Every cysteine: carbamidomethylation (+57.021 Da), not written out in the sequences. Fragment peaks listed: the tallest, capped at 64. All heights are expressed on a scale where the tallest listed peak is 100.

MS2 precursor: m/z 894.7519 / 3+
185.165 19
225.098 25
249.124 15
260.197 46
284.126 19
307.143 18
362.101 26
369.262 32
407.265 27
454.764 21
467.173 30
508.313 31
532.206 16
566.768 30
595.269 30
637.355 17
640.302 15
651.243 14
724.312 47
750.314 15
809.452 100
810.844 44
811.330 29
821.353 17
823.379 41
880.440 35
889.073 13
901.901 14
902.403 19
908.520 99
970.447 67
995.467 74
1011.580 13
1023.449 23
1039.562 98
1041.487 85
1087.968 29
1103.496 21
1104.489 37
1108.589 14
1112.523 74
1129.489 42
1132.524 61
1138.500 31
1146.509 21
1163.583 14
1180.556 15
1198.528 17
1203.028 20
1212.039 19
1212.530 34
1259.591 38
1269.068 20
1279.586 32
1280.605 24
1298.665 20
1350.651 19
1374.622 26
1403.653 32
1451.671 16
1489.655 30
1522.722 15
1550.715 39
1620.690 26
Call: LVRPEVDVM(diox)CTAFHDNEETFLK
Confidence: likely, 75%
Runners-up: none close
Observed mass: 2681.234 Da
Fragment ions:
- 260.197: y2
- 407.265: y3
- 508.313: y4
- 637.355: y5
- 880.440: y7
- 995.467: y8
- 1132.524: y9
- 566.768: y9²⁺
- 1279.586: y10
- 640.302: y10²⁺
- 1451.671: y12
- 369.262: b3
- 809.452: b7
- 908.520: b8
- 454.764: b8²⁺
- 1403.653: b12
- 1550.715: b13
- 901.901: b15²⁺
- 1023.449: b17²⁺
- 1087.968: b18²⁺
- 1138.500: b19²⁺
- 1212.039: b20²⁺
- 1129.489: b19-H2O²⁺
- 1203.028: b20-H2O²⁺
- 185.165: a2
- 889.073: precursor-NH3³⁺
- 249.124: TF internal
- 902.403: b15²⁺ iso1

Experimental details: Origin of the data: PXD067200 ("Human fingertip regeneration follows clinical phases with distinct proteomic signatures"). Sample from Homo sapiens. Conditions of this sample: material: wound fluid; clinical group: fingertip amputation wound; treatment: silicone finger cap. Proteolytic enzyme: trypsin. Measurements were performed with Q Exactive HF as the instrument.